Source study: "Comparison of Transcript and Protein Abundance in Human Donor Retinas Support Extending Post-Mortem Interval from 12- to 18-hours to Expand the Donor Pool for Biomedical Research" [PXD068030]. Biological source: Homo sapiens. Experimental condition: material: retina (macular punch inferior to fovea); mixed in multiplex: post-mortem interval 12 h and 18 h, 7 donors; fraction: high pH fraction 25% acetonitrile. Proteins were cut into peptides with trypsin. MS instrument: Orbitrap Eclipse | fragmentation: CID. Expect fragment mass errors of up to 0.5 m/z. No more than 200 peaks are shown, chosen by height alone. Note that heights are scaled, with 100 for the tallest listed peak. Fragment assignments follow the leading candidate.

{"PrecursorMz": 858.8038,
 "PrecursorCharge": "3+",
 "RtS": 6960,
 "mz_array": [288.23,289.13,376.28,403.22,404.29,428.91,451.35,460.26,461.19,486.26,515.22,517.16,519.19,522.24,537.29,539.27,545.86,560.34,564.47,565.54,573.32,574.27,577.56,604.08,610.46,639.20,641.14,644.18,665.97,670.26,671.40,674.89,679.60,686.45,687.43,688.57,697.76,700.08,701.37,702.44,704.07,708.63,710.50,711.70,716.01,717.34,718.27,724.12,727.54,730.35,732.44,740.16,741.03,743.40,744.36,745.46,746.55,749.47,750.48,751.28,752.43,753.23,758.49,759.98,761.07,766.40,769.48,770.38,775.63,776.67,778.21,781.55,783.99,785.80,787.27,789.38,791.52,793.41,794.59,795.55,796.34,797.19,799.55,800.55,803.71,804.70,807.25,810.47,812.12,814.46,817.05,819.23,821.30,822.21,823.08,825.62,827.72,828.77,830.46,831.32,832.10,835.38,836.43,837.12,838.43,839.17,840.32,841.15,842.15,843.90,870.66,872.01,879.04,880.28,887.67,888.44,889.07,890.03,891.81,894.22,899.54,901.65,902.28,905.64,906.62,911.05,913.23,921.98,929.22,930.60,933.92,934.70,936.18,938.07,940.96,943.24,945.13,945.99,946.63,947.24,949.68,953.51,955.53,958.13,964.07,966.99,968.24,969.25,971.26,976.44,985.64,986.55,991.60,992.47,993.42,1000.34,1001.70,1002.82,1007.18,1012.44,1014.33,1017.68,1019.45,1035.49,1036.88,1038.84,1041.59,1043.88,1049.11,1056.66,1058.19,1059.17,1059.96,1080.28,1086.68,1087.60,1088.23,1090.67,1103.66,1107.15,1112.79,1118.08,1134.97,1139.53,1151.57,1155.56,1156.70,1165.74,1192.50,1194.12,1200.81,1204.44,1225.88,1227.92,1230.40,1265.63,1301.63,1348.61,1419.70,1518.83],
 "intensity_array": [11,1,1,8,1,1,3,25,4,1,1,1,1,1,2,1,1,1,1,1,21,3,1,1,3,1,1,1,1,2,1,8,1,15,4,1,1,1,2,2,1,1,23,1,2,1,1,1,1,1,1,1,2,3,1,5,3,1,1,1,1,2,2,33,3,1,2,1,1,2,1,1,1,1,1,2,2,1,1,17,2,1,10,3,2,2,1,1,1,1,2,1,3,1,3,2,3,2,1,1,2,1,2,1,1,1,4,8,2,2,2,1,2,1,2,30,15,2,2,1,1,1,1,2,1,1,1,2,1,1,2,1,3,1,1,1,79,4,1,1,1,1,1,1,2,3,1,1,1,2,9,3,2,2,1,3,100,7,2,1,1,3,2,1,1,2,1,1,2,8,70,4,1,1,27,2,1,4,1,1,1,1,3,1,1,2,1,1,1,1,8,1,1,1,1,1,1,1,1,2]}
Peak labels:
- 288.23: y2
- 403.22: y3
- 460.26: y4
- 461.19: y4 iso1
- 573.32: y5
- 574.27: y5 iso1
- 686.45: y6
- 687.43: y6 iso1
- 701.37: b11-H2O^2
- 710.50: b11^2
- 759.98: b12^2
- 789.38: b5
- 795.55: b13^2
- 799.55: y7
- 800.55: y7 iso1
- 870.66: y8
- 888.44: b15^2
- 936.18: b16-H2O^2
- 945.13: b16^2
- 985.64: y9
- 986.55: y9 iso1
- 1001.70: b17^2
- 1049.11: b18-H2O^2
- 1056.66: y10
- 1058.19: b18^2
- 1090.67: b8
- 1155.56: y11
- 1156.70: y11 iso1
- 1200.81: b21^2
Leading candidate: [TMTpro]-VLNTGSDVEEAVADALLLGDIR (probable, 90%)
Modified residues: a TMTpro tag on the N-terminus
Calculated mass: 2573.3873 Da
Explained intensity: 62%
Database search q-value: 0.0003
Species: Homo sapiens
Neutral mass: 2573.390 Da